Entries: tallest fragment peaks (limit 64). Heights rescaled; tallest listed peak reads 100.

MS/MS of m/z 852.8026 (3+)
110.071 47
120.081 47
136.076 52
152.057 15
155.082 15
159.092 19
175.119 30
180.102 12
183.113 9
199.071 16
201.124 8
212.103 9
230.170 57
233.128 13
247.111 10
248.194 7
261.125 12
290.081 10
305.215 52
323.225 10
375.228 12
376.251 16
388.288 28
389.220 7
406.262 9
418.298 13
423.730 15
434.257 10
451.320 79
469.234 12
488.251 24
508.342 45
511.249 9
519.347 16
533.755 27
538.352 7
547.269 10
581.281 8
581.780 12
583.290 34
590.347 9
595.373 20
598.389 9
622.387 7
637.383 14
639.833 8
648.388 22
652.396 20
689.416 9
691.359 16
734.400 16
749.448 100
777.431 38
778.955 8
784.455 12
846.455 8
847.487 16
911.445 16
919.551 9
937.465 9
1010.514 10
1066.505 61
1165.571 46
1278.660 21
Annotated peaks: 451.320 [y1]; 508.342 [y2]; 595.373 [y3]; 652.396 [y4]; 749.448 [y5]; 375.228 [y5++]; 919.551 [y7]; 406.262 [b1]; 519.347 [b2]; 648.388 [b3]; 777.431 [b4]; 937.465 [b5]; 1066.505 [b6]; 1165.571 [b7]; 1278.660 [b8]; 305.215 [whole tag]
Peptide: (tmtpro)-TIEEC(cam)EVILM(ox)VGLPGSGK(tmtpro) - 99%
Elemental formula: C99[13C]14H192N22[15N]4O35S2
Theoretical neutral mass: 2555.3836 Da
Precursor error: +0.9 ppm
Share of listed intensity explained: 42%
Precursor neutral mass: 2555.386 Da
Order taken from the database: L9-V11, G12-L13

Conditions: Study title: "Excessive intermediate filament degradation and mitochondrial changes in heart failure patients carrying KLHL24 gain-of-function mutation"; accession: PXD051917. Taxon: Homo sapiens. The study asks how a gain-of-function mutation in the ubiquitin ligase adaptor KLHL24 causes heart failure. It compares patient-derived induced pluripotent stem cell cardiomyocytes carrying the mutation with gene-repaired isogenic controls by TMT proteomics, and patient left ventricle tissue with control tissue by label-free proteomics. Digestion was done with trypsin. Recorded with HCD fragmentation (instrument: Orbitrap Exploris 480).